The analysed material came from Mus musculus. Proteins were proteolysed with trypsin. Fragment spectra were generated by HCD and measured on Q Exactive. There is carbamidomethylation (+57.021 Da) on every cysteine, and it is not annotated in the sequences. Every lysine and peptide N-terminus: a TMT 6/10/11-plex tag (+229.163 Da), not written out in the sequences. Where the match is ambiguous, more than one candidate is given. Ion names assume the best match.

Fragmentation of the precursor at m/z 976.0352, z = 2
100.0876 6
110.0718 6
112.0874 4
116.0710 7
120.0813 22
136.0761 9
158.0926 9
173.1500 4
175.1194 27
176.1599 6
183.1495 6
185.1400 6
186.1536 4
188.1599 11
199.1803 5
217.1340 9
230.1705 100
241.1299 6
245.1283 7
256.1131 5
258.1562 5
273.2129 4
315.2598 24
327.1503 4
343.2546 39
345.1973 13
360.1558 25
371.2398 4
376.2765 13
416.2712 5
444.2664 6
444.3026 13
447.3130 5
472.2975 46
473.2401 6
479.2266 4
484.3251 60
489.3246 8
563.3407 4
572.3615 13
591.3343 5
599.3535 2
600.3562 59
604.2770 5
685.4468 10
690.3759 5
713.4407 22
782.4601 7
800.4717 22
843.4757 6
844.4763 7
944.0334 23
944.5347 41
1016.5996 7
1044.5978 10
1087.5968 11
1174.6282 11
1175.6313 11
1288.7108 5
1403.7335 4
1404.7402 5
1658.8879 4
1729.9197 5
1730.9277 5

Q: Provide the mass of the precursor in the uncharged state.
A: That works out to 1950.056 Da: (m/z − 1.00728) × 2.

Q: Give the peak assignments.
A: imm(R-NH3) (112.09), imm(F) (120.08), y1-NH3 (158.09), y1 (175.12), cleaved tag (230.17), y2-CH4SO (258.16), a1 (315.26), b1 (343.25), PFD internal (360.16), y3-CH4SO (371.24), a2 (444.30), b2 (472.30), PFDL internal (473.24), y4-CH4SO (484.33), a3 (572.36), y5-CH4SO (599.35), b3 (600.36), PFPFD internal (604.28), a4 (685.45), b4 (713.44), b5-H2O (782.46), b5 (800.47), y7-CH4SO (843.48), precursor-CH4SO++ (944.03), precursor-CH4SO++ 13C (944.53), a7 (1016.60), b7 (1044.60), y9-CH4SO (1087.60), y10-CH4SO (1174.63), y10-CH4SO 13C (1175.63), b9 (1288.71), b10 (1403.73), b10 13C (1404.74)

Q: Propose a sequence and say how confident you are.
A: {"LEQISPFPFDLIM(ox)R": "99%"}

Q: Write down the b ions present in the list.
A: b1, b2, b3, b4, b5, b7, b9 and b10.